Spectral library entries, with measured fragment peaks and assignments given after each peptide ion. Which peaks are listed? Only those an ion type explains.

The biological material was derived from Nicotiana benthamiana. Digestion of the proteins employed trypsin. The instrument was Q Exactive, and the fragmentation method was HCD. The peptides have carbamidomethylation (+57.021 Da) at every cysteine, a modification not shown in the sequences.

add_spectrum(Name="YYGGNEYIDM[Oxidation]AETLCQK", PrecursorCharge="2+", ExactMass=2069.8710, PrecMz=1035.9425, mz_values=np.array([229.09,244.09,257.16,258.14,275.17,289.10,299.14,301.11,327.13,358.13,384.16,392.16,407.16,435.20,538.19,548.29,555.22,649.33,656.26,667.24,684.26,760.37,778.38,819.33,830.30,847.33,849.41,932.45,943.38,996.44,1027.44,1047.47,1093.47,1111.47,1160.56,1224.56,1323.62,1387.62,1516.67,1630.72,1680.75,1744.74,1745.74]), intensity_values=np.array([11,12,9,14,17,8,83,8,28,22,15,12,8,76,30,37,7,60,9,41,21,7,34,9,18,11,52,20,7,33,7,60,8,100,39,66,31,50,13,8,13,15,22]), label=["internal-GGN","internal-NE","y2-H2O","y2-NH3","y2","internal-CQ","a2","internal-GNE","b2","internal-GGNE","b3","internal-YGGN","internal-NEY","y3","b5-NH3","y4","b5","y5","a6","b6-NH3","b6","y6-H2O","y6","a7","b7-NH3","b7","y7","y8-CH4SO","b8-NH3","y8","p-NH3^2+","y9-CH4SO","y9-H2O","y9","y10-CH4SO","y10","y11-CH4SO","y11","y12","y13","y15-CH4SO","y15","y15 iso1"])
Estimated confidence: 99%

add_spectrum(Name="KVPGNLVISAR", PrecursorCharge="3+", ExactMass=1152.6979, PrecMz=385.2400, mz_values=np.array([155.08,158.09,159.08,175.12,183.11,185.16,201.12,213.16,223.64,228.17,229.13,246.16,254.15,269.12,316.16,333.19,382.21,428.26,429.25,446.27,468.29,479.26,481.27,496.29,545.34,581.38,591.36,592.34,609.37,708.44]), intensity_values=np.array([3,6,2,19,3,5,6,2,2,2,5,4,2,20,7,30,27,4,3,100,3,18,5,17,22,12,2,10,20,3]), label=["internal-PG","y1-NH3","internal-SA","y1","b4-NH3^2+","internal-LV-CO","internal-IS","internal-LV","y4^2+","b2","y2-NH3","y2","internal-VPG","internal-PGN","y3-NH3","y3","internal-PGNL","y4-H2O","y4-NH3","y4","a5","b5-NH3","internal-PGNLV","b5","y5","a6","b6-H2O","b6-NH3","b6","b7"])
Estimated confidence: 99%

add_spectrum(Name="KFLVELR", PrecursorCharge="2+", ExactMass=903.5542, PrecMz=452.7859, mz_values=np.array([158.09,175.12,185.16,201.12,213.16,229.12,233.16,259.14,261.16,271.18,276.17,288.20,389.25,444.27,516.31,629.40,776.46]), intensity_values=np.array([8,33,9,14,4,7,35,6,14,4,4,33,3,8,31,88,100]), label=["y1-NH3","y1","internal-LV-CO","internal-VE-CO","internal-LV","internal-VE","internal-FL-CO","b2-NH3","internal-FL","y2-NH3","b2","y2","b3","p-NH3^2+","y4","y5","y6"])
Estimated confidence: 99%

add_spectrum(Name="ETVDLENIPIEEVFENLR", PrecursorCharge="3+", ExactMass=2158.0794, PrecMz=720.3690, mz_values=np.array([175.12,183.15,200.14,211.14,213.09,215.14,228.13,243.13,244.09,312.15,340.19,357.17,358.16,402.25,427.18,445.19,469.23,472.20,531.29,540.27,558.28,623.32,669.30,678.36,687.32,777.42,783.35,784.35,801.36,896.44,897.43,906.46,914.45,1018.50,1035.51,1148.60,1245.65]), intensity_values=np.array([28,52,7,32,10,8,11,11,16,16,22,8,10,14,19,8,18,8,35,13,12,15,7,87,10,32,9,9,24,21,15,35,24,11,77,26,100]), label=["y1","internal-IP-CO","internal-NI-CO","internal-IP","b2-H2O","internal-LE-CO","internal-NI","internal-LE","internal-EN","b3-H2O","internal-PIE","internal-LEN","internal-DLE","y3","b4-H2O","b4","internal-PIEE","internal-DLEN","y4","b5-H2O","b5","y10^2+","b6-H2O","y5","b6","y6","b7-H2O","b7-H2O iso1","b7","b8-H2O","b8-NH3","y7","b8","y8-NH3","y8","y9","y10"])
Estimated confidence: 99%